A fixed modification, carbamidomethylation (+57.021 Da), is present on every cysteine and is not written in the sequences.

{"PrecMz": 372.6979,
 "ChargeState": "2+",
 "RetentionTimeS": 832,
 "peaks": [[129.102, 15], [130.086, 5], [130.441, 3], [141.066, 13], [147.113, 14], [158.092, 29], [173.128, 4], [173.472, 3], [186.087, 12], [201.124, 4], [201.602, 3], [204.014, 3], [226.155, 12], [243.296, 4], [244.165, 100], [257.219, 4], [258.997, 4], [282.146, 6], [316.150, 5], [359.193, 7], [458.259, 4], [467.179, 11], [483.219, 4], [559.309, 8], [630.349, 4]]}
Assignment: NATVDPK (99%)
Chemical formula: C31H53N9O12
Explained intensity: 80%
Backbone bonds with an ion: 6 of 6
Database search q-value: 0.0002
Protein: Protein 4.1 homolog isoform X1 (LOC113494423, A0A7E5VJS5)
Residues: 946-952
Species: Trichoplusia ni
Precursor neutral mass: 743.381 Da
Stretches of unproven order: none
Interpreted peaks:
m/z 147.113: y1
m/z 244.165: y2
m/z 359.193: y3
m/z 458.259: y4
m/z 559.309: y5
m/z 630.349: y6
m/z 186.087: b2
m/z 129.102: y1-18
m/z 130.086: y1-17
m/z 226.155: y2-18
m/z 483.219: b5-18
m/z 158.092: a2
m/z 173.128: TV-28 internal
m/z 201.124: TV internal
m/z 316.150: TVD internal

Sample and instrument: Species: Trichoplusia ni. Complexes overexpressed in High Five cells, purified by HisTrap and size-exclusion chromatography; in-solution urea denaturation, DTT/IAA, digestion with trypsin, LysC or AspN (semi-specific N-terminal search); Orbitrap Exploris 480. Proteolysis was carried out with trypsin. Spectra were acquired by HCD fragmentation; the instrument was Orbitrap Exploris 480.